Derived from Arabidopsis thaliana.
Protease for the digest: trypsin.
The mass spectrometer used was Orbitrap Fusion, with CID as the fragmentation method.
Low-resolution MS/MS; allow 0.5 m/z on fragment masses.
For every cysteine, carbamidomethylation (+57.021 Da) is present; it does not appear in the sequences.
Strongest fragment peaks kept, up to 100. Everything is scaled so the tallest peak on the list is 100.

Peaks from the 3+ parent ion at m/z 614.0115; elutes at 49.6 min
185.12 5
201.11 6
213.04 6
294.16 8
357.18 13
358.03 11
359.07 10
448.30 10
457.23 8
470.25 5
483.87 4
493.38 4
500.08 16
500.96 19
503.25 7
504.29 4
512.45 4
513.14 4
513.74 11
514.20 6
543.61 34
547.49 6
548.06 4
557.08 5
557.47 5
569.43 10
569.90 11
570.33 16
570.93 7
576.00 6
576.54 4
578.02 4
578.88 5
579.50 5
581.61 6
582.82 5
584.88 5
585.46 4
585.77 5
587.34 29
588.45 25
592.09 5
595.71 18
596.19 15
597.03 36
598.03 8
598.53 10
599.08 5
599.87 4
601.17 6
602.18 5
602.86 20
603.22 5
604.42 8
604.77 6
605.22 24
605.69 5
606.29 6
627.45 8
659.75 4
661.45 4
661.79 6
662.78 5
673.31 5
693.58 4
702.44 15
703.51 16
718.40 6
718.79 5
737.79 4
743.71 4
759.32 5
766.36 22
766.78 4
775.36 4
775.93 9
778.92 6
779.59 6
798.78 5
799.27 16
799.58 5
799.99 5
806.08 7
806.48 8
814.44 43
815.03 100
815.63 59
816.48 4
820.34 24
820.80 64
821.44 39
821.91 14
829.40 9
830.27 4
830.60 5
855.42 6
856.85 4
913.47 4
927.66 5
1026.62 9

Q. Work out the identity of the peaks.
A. 587.34 (y5); 294.16 (y5²⁺); 702.44 (y6 +D); 815.63 (y7 +L); 814.44 (y15²⁺); 543.61 (y15³⁺); 213.04 (b2 +VI); 569.90 (b11²⁺); 185.12 (a2); 816.48 (y7 M+1)

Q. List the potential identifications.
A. VIAATNRADILDPALMR
Posterior probability: 0.99
Alternative assignments: n/a

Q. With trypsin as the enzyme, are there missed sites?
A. 1, namely after R7.